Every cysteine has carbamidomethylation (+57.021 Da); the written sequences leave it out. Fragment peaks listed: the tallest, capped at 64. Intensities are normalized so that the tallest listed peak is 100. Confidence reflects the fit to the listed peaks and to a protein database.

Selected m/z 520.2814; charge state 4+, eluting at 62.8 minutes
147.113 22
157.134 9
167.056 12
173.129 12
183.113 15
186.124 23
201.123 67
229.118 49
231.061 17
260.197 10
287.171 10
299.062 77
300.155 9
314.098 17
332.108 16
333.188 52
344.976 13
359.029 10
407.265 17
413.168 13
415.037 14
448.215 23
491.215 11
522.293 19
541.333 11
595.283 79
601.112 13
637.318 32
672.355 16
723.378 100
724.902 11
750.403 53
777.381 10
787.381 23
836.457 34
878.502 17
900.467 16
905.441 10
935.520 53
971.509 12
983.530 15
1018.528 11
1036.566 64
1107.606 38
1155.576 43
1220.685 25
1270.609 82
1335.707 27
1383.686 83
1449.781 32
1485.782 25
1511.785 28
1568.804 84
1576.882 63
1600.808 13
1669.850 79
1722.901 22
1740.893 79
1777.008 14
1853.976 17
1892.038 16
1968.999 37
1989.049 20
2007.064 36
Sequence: AN[Deamidated]DTVKIDLATGKIDDFIK (good, 95%)
Modified residues: deamidation on N2 | Molecular formula: C92H152N22O32 | Error: +1.1 ppm | Explained intensity: 31% | Stretches of unproven order: T4-V5
Fragment ions: y(1) 147.113; y(2) 260.197; int(TGK) 287.171; int(DLA) 300.155; int(N[Deamidated]DT-18) 314.098; int(N[Deamidated]DT) 332.108; y(3) 407.265; int(IDDF) 491.215; y(4) 522.293; y(5) 637.318; y(13)^2 724.902; y(6) 750.403; y(7) 878.502; y(8) 935.520; b(9) 971.509; y(9) 1036.566; y(10) 1107.606; y(11) 1220.685; y(12) 1335.707; y(14) 1576.882; y(16) 1777.008; y(17) 1892.038; y(18)-18 1989.049; y(18) 2007.064

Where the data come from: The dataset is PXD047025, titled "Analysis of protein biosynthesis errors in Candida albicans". The sample under study is from Candida albicans. The study develops mass spectrometry and bioinformatics pipelines to detect low-level amino acid misincorporation across the Candida albicans proteome. It compares a wild-type strain with an engineered strain that misincorporates leucine at high levels at CUG codons. Each lysate was split into 8 gel fractions, and the fractions were reinjected using exclusion lists. Glass-bead lysis, then 12% SDS-PAGE with 8 gel fractions per lane and in-gel tryptic digestion. C18 nanoLC with a 92 min gradient on a Q Exactive, DDA top-10 HCD. Reinjections used exclusion lists of the most abundant peptides. Experimental condition: strain: T0; genotype: wild type; material: cells; medium: YPD; time: exponential phase (OD 1.0-1.5). The peptides result from digestion with trypsin. The instrument in this experiment was Q Exactive.